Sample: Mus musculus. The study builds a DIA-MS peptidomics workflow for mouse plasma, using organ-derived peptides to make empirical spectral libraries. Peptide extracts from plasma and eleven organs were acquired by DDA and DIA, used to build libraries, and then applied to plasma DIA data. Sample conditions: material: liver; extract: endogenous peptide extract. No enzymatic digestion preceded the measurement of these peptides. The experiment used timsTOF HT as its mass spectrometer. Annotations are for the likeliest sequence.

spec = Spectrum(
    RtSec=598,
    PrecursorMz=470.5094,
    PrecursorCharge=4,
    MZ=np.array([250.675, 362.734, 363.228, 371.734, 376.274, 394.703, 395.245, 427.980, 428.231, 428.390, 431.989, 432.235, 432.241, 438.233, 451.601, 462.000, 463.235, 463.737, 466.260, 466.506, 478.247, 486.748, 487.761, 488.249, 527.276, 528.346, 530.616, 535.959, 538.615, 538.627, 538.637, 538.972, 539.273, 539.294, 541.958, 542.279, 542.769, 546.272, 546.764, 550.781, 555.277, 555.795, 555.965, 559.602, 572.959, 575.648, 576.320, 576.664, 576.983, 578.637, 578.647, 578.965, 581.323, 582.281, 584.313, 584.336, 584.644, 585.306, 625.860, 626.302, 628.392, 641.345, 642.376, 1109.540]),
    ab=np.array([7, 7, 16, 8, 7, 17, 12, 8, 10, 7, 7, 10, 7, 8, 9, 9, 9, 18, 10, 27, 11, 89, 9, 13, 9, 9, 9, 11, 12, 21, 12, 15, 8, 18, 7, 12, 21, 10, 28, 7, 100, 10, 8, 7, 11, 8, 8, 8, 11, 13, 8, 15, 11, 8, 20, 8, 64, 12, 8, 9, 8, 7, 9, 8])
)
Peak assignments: y8^2 at 463.235 | y10 at 1109.540 | y10^2 at 555.277 | y15^3 at 584.313 | y4-18 at 478.247 | y10-18^2 at 546.272 | y10-17^2 at 546.764
Call: KFRLPQPSSGRESPRH
Confidence: tentative, 60%
Observed mass: 1878.008 Da